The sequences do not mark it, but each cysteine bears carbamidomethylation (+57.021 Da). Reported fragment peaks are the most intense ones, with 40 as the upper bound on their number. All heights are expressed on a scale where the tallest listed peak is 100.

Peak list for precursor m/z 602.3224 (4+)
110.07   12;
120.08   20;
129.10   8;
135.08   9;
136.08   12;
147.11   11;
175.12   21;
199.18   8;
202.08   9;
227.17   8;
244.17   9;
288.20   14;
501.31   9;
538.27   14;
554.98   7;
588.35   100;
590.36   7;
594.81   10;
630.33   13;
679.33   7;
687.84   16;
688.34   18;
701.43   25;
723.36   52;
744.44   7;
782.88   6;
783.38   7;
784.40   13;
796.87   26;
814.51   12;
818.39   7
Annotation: y1 +R at 175.12, y2 +I at 288.20, y4 +NV at 501.31, y5 +S at 588.35, y6 +I at 701.43, y7 +L at 814.51, b7 at 784.40, b10(2+) +PHG at 538.27, b11(2+) +L at 594.81, b12(2+) +A at 630.33, b13(2+) +N[+0.9840] at 687.84, b14(2+) +A at 723.36, b15(2+) +M[+15.9949] at 796.87, b13-17(2+) at 679.33, LI-28 internal at 199.18, SN internal at 202.08, LI internal at 227.17, imm H at 110.07, imm F at 120.08, b13(2+) M+1 at 688.34
ID: LGSEFHIPHGLAN[+0.9840]AM[+15.9949]LISNVIR (confident)
Molecular formula: C107H172N30O31S
Monoisotopic mass: 2405.2526 Da
Precursor error: +3.3 ppm
Explained intensity: 82%
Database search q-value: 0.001

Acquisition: Digestion was done with trypsin. Run on Q Exactive, fragmented with HCD.